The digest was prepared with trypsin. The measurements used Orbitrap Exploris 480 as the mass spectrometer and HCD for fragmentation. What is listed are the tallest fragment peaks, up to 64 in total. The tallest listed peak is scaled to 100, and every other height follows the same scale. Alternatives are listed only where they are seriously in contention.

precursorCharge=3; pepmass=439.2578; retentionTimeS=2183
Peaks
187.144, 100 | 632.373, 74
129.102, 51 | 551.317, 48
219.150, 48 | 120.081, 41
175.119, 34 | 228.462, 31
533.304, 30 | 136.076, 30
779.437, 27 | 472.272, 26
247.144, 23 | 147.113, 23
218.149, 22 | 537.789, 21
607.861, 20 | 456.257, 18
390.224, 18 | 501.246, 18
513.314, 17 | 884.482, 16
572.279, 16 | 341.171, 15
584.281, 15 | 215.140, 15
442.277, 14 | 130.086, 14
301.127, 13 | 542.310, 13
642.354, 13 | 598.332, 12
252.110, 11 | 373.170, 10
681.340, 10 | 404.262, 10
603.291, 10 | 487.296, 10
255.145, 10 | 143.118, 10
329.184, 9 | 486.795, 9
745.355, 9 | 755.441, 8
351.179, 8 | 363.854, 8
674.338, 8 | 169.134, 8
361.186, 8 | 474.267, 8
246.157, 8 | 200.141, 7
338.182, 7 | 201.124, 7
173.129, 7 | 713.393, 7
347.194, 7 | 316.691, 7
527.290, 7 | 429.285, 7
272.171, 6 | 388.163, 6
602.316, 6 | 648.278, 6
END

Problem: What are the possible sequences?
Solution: TLEDRLKIEAK
Certainty: confident

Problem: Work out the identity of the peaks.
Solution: 147.11 (y1), 218.15 (y2), 347.19 (y3), 429.29 (y7²⁺), 486.80 (y8²⁺), 551.32 (y9²⁺), 607.86 (y10²⁺), 215.14 (b2), 129.10 (y1-H2O), 130.09 (y1-NH3), 200.14 (y2-H2O), 201.12 (y2-NH3), 329.18 (y3-H2O), 542.31 (y9-H2O²⁺), 187.14 (a2), 513.31 (int. DRLK), 487.30 (y8²⁺ 13C)

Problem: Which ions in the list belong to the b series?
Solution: b2.